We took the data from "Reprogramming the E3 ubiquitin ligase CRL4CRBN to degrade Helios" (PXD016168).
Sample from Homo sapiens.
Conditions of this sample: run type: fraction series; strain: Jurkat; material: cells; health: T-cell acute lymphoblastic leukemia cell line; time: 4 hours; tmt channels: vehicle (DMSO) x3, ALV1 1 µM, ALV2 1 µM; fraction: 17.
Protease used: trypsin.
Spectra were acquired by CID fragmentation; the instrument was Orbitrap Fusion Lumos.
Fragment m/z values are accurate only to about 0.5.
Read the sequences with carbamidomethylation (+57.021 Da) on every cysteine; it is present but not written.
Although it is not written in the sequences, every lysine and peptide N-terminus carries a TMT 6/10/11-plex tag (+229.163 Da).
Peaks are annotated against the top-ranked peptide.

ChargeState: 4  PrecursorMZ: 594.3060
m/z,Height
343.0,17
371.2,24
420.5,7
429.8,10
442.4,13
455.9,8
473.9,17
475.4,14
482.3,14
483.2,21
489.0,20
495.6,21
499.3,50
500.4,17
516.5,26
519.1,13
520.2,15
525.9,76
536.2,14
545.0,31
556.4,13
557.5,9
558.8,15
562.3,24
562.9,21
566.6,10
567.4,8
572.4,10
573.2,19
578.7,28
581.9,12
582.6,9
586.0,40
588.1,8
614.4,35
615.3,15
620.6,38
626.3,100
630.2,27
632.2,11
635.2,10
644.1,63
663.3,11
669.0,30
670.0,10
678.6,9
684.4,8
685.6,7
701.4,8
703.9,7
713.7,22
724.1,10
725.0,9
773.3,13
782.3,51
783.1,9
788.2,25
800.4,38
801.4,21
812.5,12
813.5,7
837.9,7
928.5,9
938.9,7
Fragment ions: 371.2 (y3 +PVR), 499.3 (y4 +Q), 614.4 (y5 +D), 800.4 (y6 +W), 928.5 (y7 +Q), 545.0 (y8²⁺ +C), 782.3 (y12²⁺), 442.4 (b2 +LV), 556.4 (b3 +N), 684.4 (b4 +Q), 812.5 (b5 +Q), 475.4 (b6²⁺ +H), 519.1 (b7²⁺ +S), 644.1 (b9²⁺ +LH), 724.1 (b10²⁺ +C), 788.2 (b11²⁺ +Q), 525.9 (b11³⁺), 938.9 (b13²⁺ +WD), 626.3 (b13³⁺), 669.0 (b14³⁺ +Q), 482.3 (y4-NH3), 500.4 (y4 isotope), 615.3 (y5 isotope), 801.4 (y6 isotope), 813.5 (b5 isotope)
Candidates:
- LVNQQHSLHCQWDQPVR (prob. 99%)
Modifications: only the fixed ones; Monoisotopic mass: 2373.1963 Da; Error: -0.6 ppm; Explained intensity: 54%; Backbone bonds with an ion: 12 of 16; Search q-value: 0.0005; Protein: Tetratricopeptide repeat protein 17 (TTC17, Q96AE7); Protein positions: 414-430; Neutral mass: 2373.195 Da; Order taken from the database: L1-V2, L8-H9, P15-R17